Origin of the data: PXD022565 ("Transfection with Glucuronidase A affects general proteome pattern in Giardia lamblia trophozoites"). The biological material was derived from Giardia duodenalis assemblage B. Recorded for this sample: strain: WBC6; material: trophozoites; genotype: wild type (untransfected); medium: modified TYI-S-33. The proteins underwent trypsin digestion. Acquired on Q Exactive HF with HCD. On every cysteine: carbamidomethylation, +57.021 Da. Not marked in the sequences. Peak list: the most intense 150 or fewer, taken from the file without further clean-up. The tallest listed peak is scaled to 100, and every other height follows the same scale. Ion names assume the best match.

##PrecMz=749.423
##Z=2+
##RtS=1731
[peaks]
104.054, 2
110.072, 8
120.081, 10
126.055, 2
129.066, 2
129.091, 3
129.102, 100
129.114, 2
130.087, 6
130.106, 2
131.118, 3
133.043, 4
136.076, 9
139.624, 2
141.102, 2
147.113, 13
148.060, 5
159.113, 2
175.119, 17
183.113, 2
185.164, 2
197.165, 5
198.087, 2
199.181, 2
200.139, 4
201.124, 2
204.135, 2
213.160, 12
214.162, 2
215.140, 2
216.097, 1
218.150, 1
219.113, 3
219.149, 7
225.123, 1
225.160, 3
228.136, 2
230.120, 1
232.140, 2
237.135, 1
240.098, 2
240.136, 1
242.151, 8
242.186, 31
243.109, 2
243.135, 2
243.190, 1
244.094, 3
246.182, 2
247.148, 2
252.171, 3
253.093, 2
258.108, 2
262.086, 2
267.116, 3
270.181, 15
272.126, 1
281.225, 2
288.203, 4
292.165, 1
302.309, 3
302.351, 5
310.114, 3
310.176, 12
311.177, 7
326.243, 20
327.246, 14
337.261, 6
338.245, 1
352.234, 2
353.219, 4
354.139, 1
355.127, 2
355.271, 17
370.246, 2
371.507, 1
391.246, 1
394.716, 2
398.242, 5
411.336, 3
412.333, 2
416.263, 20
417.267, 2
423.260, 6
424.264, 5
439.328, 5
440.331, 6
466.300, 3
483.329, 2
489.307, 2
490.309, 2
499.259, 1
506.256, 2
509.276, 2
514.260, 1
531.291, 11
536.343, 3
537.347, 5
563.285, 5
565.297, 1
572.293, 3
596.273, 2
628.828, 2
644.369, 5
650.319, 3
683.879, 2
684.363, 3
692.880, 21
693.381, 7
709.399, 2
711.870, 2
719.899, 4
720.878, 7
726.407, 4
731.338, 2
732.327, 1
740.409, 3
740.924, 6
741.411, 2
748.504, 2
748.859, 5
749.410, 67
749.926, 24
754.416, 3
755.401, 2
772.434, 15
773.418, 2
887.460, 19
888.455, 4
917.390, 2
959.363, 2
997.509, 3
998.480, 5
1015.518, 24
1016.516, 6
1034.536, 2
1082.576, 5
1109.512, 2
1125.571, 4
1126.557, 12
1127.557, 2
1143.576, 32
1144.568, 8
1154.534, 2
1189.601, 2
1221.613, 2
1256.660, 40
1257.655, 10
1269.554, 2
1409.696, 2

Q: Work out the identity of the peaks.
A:
129.114  imm R
175.119  y1
216.097  internal QD-CO
225.160  b2-NH3
242.151  internal IQ
242.186  b2
243.190  b2 isotope
244.094  internal QD
288.203  y2
337.261  b3-H2O
338.245  b3-NH3
355.271  b3
370.246  internal KIQ
416.263  y3
417.267  y3 isotope
466.300  b4-NH3
483.329  b4
499.259  y8-H2O++
514.260  y4-NH3
531.291  y4
563.285  y9-H2O++
572.293  y9++
628.828  y10++
644.369  y5
683.879  y11-H2O++
684.363  y11-NH3++
692.880  y11++
693.381  y11++ isotope
726.407  b6
740.409  p-H2O++
754.416  y6-H2O
755.401  y6-NH3
772.434  y6
887.460  y7
997.509  y8-H2O
998.480  y8-NH3
1015.518  y8
1016.516  y8 isotope
1082.576  b9
1125.571  y9-H2O
1126.557  y9-NH3
1127.557  y9-NH3 isotope
1143.576  y9
1256.660  y10
1257.655  y10 isotope

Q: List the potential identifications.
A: IKIQQDQLDQIR
How sure: 99%

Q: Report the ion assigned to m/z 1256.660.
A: m/z 1256.660, ion y10, the last 10 residues (IQQDQLDQIR), charge 1+.